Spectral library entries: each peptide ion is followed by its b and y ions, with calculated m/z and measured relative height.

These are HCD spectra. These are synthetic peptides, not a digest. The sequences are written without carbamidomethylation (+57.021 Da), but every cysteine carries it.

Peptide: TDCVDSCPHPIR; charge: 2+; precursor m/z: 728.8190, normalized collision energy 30
{175.119, 20} y1
{217.082, 13} b2
{288.203, 5} y2
{377.113, 41} b3
{385.256, 86} y3
{433.719, 2} y7^2+
{476.181, 3} b4
{491.232, 3} y8^2+
{522.315, 9} y4
{540.766, 3} y9^2+
{591.208, 9} b5
{619.367, 74} y5
{620.782, 46} y10^2+
{678.295, 15} y11^2+
{779.398, 21} y6
{838.271, 2} b7
{866.430, 49} y7
{981.457, 100} y8
{1072.382, 21} b9
{1080.526, 33} y9
{1240.556, 15} y10
{1282.519, 6} b11

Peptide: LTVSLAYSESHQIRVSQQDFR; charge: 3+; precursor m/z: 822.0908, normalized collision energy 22
{215.139, 19} b2
{322.187, 78} y2
{401.239, 9} b4
{585.361, 10} b6
{707.371, 6} y11^2+
{750.887, 10} y12^2+
{815.408, 16} y13^2+
{858.924, 33} y14^2+
{940.456, 73} y15^2+
{975.974, 92} y16^2+
{1032.516, 17} y17^2+
{1072.043, 100} b19^2+
{1076.032, 37} y18^2+
{1125.567, 30} y19^2+

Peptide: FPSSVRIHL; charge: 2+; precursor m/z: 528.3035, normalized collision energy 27
{245.128, 10} b2
{269.161, 5} y2
{332.160, 2} b3
{362.727, 1} y6^2+
{382.245, 1} y3
{406.243, 8} y7^2+
{419.193, 1} b4
{454.769, 100} y8^2+
{462.756, 22} b8^2+
{538.346, 3} y4
{637.414, 3} y5
{674.362, 2} b6
{724.446, 8} y6
{787.446, 4} b7
{811.478, 47} y7
{908.531, 10} y8

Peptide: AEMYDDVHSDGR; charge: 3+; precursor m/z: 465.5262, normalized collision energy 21
{201.087, 32} b2
{232.140, 6} y2
{286.133, 2} y5^2+
{332.127, 3} b3
{335.667, 5} y6^2+
{347.167, 1} y3
{393.180, 3} y7^2+
{434.199, 4} y4
{450.694, 11} y8^2+
{495.191, 1} b4
{532.226, 38} y9^2+
{571.258, 5} y5
{597.746, 100} y10^2+
{662.267, 7} y11^2+
{670.327, 2} y6
{725.245, 1} b6
{785.354, 1} y7
{900.381, 3} y8
{1063.444, 1} y9

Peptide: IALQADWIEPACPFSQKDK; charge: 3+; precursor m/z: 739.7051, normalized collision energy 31
{147.113, 19} y1
{185.128, 100} b2
{262.140, 9} y2
{298.213, 19} b3
{425.227, 15} y7^2+
{426.271, 10} b4
{505.242, 14} y8^2+
{518.293, 5} y4
{589.287, 71} y10^2+
{605.325, 20} y5
{612.335, 12} b6
{653.808, 13} y11^2+
{710.350, 13} y12^2+
{752.394, 8} y6
{798.414, 23} b7
{803.390, 20} y13^2+
{849.446, 81} y7
{860.904, 11} y14^2+
{896.422, 31} y15^2+
{911.499, 10} b8
{960.451, 13} y16^2+
{1009.477, 32} y8
{1016.993, 13} y17^2+
{1052.512, 8} y18^2+
{1080.514, 14} y9
{1177.567, 96} y10
{1306.610, 34} y11
{1419.694, 11} y12

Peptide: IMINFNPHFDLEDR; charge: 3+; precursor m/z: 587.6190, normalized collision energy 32
{175.119, 22} y1
{245.132, 43} b2
{290.146, 19} y2
{419.188, 3} y3
{466.217, 33} y7^2+
{514.743, 55} y8^2+
{532.273, 19} y4
{571.765, 11} y9^2+
{645.299, 20} y10^2+
{647.299, 18} y5
{702.321, 34} y11^2+
{758.863, 43} y12^2+
{794.368, 46} y6
{824.383, 14} y13^2+
{931.427, 19} y7
{1028.480, 100} y8
{1142.522, 19} y9
{1289.591, 8} y10

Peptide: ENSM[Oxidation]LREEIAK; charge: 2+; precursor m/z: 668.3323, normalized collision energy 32
{147.113, 84} y1
{218.150, 100} y2
{244.093, 12} b2
{331.125, 4} b3
{331.234, 25} y3
{438.698, 3} b7^2+
{460.277, 8} y4
{478.160, 1} b4
{503.219, 13} b8^2+
{546.790, 11} y9^2+
{559.761, 5} b9^2+
{589.319, 5} y5
{603.811, 19} y10^2+
{745.420, 10} y6
{747.345, 2} b6
{876.388, 9} b7
{1005.431, 60} b8
{1092.572, 9} y9
{1118.515, 35} b9
{1189.552, 35} b10

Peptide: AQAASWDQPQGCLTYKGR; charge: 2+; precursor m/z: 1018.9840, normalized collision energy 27
{175.119, 3} y1
{200.103, 12} b2
{232.140, 18} y2
{271.140, 18} b3
{342.177, 9} b4
{360.235, 13} y3
{429.209, 7} b5
{523.299, 12} y4
{590.301, 2} y10^2+
{615.289, 4} b6
{624.346, 10} y5
{654.330, 4} y11^2+
{711.843, 3} y12^2+
{730.315, 21} b7
{737.430, 5} y6
{804.883, 14} y13^2+
{848.399, 21} y14^2+
{858.374, 11} b8
{883.918, 20} y15^2+
{897.461, 3} y7
{919.436, 34} y16^2+
{954.483, 16} y8
{955.427, 2} b9
{983.465, 2} y17^2+
{1082.541, 4} y9
{1083.485, 2} b10
{1179.594, 100} y10
{1300.537, 2} b12
{1307.652, 43} y11
{1422.679, 32} y12
{1608.759, 16} y13
{1677.733, 3} b15
{1695.791, 20} y14
{1766.828, 4} y15
{1805.828, 3} b16
{1837.865, 6} y16

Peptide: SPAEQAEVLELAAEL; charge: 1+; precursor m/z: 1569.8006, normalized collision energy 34
{185.092, 17} b2
{256.129, 25} b3
{385.172, 50} b4
{513.230, 56} b5
{584.267, 64} b6
{713.310, 100} b7
{812.378, 76} b8
{925.463, 27} b9
{1054.505, 23} b10
{1167.589, 4} b11

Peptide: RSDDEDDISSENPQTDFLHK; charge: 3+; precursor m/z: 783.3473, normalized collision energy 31
{147.113, 11} y1
{284.172, 20} y2
{359.167, 6} b3
{359.636, 2} b6^2+
{397.256, 7} y3
{417.149, 7} b7^2+
{473.691, 10} b8^2+
{474.194, 14} b4
{493.259, 57} y8^2+
{517.207, 14} b9^2+
{544.324, 11} y4
{550.280, 8} y9^2+
{603.237, 9} b5
{658.318, 2} y11^2+
{659.351, 9} y5
{718.264, 14} b6
{760.399, 20} y6
{833.291, 100} b7
{888.457, 8} y7
{946.375, 36} b8
{985.510, 59} y8
{1033.407, 17} b9
{1099.553, 11} y9
{1120.439, 9} b10
{1228.596, 4} y10
{1249.481, 18} b11
{1315.628, 4} y11
{1363.524, 23} b12
{1402.660, 5} y12